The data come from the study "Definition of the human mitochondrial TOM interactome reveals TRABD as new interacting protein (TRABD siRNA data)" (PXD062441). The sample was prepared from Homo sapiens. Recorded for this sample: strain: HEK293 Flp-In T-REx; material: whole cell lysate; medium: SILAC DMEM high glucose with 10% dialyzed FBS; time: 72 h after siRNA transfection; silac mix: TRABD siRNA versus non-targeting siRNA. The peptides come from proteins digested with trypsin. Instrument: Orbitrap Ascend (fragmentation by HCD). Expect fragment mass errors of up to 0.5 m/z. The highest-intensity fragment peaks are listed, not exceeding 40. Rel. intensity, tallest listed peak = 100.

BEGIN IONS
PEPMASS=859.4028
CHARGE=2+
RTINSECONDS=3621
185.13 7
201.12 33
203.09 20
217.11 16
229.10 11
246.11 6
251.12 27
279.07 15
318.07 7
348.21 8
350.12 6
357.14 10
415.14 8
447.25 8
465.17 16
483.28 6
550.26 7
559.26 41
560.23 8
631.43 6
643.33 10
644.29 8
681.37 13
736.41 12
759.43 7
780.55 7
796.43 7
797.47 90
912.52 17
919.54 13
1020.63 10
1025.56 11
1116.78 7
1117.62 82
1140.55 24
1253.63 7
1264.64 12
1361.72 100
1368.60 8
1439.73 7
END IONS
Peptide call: FMADIDLDPGC[Carbamidomethyl]TLNK[Label:13C(6)15N(2)] [very strong]
Chemical formula: C67[13C]6H116N16[15N]2O25S2
Monoisotopic mass: 1716.7942 Da
Precursor error: -1.9 ppm
Intensity explained: 36%
Cleavages seen: 9 of 14
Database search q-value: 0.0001
Protein match: Threonine--tRNA ligase 1, cytoplasmic (TARS1, P26639)
Organism: Homo sapiens
Order not shown by the fragments: F1-M2, P9-G10, T12-K15
Assignments: 251.12: a2 or y2-H2O | 279.07: b2 | 350.12: b3 | 447.25: b4-H2O | 465.17: b4 | 483.28: y4 | 550.26: a5 | 643.33: y5 | 797.47: y7 | 912.52: y8 | 1025.56: y9 | 1140.55: y10 | 1253.63: y11 | 1368.60: y12 | 1439.73: y13